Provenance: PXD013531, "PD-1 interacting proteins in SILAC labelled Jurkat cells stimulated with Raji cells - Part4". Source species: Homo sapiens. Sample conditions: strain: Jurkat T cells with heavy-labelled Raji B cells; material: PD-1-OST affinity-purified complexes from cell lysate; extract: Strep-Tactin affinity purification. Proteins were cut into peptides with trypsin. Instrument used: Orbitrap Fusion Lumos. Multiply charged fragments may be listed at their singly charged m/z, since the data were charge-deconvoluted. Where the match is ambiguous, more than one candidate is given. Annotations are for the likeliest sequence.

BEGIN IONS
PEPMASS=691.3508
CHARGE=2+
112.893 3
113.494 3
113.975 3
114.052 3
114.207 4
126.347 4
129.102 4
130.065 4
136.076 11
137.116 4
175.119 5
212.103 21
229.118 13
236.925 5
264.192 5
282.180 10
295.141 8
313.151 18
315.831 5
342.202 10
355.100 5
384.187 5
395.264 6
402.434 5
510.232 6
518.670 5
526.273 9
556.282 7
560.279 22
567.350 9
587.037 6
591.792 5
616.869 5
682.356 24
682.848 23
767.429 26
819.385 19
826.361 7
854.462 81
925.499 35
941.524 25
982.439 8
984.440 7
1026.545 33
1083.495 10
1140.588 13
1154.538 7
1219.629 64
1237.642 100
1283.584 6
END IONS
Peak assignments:
282.180  y2
395.264  y3
567.350  y5
767.429  y7
854.462  y8
925.499  y9
1026.545  y10
1140.588  y11
1237.642  y12
1219.629  y12-H2O
510.232  b6-H2O
1083.495  b12-NH3
212.103  int. PN
295.141  int. PNT-H2O
313.151  int. PNT
384.187  int. PNTA
Top candidate: GSPNTASAEATLPR(+10.01)
Assignment confidence: 99%
Elemental formula: C50[13C]6H94N14[15N]4O22; Precursor error: -0.2 ppm; Explained intensity: 61%; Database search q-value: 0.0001; Taxon: Homo sapiens; Observed mass: 1380.687 Da